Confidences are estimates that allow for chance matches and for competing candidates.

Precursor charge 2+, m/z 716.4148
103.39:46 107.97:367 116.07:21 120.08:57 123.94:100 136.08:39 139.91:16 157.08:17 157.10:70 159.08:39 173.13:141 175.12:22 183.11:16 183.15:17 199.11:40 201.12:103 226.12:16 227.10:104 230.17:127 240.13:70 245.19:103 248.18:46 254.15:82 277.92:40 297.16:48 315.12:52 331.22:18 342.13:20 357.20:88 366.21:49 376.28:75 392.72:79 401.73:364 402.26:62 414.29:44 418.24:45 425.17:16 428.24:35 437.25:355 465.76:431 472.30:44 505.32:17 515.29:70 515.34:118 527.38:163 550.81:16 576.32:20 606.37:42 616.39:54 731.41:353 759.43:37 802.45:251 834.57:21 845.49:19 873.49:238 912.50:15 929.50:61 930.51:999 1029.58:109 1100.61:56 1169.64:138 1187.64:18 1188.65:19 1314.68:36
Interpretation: [+229.1629]-TALTDAAGVASLL, 0.99
Monoisotopic mass: 1430.8183 Da
Protein: Heat shock protein 60 (HSP60, A0A0H4ADE0)
Measured neutral mass: 1430.815 Da
Peak assignments: y2 245.19; b1 331.22; b2 402.26; b3 515.34; b4 616.39; b5 731.41; b6 802.45; b7 873.49; b8 930.51; b9 1029.58; b10 1100.61; b11 1187.64; b8-H2O 912.50; b11-H2O 1169.64; a7 845.49; cleaved tag 230.17; b11 isotope 1188.65

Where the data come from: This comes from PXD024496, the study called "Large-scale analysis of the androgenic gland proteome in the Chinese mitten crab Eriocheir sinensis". Material from Eriocheir sinensis was analysed. Proteome profiling of the androgenic gland of the Chinese mitten crab, part of a genome project that combined multiple omics to study sexual development. Androgenic gland samples from three crabs were analysed with no experimental groups. The peptides come from proteins digested with trypsin. MS/MS on Q Exactive HF, fragmentation by HCD.